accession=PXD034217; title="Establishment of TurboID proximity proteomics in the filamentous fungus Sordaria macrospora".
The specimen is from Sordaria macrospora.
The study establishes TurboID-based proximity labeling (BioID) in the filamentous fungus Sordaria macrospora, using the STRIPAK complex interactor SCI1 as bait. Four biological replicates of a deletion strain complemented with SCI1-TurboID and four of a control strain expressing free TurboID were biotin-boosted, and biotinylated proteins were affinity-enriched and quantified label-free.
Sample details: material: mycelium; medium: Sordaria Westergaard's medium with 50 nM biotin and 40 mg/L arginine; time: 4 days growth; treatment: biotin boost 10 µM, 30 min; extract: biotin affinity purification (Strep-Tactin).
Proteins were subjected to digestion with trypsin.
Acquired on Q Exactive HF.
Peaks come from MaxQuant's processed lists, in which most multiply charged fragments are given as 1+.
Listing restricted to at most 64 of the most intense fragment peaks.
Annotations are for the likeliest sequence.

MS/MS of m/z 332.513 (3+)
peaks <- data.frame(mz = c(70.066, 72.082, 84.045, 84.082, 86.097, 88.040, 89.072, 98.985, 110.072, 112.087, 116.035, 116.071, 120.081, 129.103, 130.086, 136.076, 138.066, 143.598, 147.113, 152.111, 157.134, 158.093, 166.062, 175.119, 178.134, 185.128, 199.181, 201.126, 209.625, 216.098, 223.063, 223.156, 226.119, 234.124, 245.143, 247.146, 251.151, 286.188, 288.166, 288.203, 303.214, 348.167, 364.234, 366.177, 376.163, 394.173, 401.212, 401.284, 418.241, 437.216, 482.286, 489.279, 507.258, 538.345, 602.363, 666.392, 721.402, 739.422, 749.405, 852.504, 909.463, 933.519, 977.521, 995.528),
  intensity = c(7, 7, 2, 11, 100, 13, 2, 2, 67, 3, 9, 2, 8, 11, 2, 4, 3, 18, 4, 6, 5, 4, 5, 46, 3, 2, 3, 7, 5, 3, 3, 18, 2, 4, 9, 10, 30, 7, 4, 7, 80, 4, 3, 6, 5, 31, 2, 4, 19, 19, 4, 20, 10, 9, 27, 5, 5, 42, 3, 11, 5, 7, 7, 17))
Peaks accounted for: 175.119 y1 +R, 303.214 y2 +K, 152.111 y2++, 418.241 y3 +D, 209.625 y3++, 489.279 y4 +A, 245.143 y4++, 602.363 y5 +L, 739.422 y6 +H, 247.146 y6+++, 852.504 y7 +L, 394.173 b3 +[Formyl]-DLH, 507.258 b4 +L, 158.093 y1-NH3, 286.188 y2-NH3, 143.598 y2-NH3++, 401.212 y3-NH3, 376.163 b3-H2O, 116.035 a1, 366.177 a3, 995.528 prec, 157.134 int. LA-CO, 185.128 int. LA, 223.156 int. LH-CO, 251.151 int. LH, 364.234 int. LHL, 437.216 int. HLAD, 84.082 imm. K-NH3, 86.097 imm. L/I, 88.040 imm. D, 110.072 imm. H, 112.087 imm. R-NH3
Possible peptides:
  [Formyl]-DLHLADKR | 85%
Modified residues: formylation on the N-terminus
Molecular formula: C42H70N14O14
Share of listed intensity explained: 81%
Bond coverage: 7 of 7
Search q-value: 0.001
Observed mass: 994.517 Da
Stretches of unproven order: none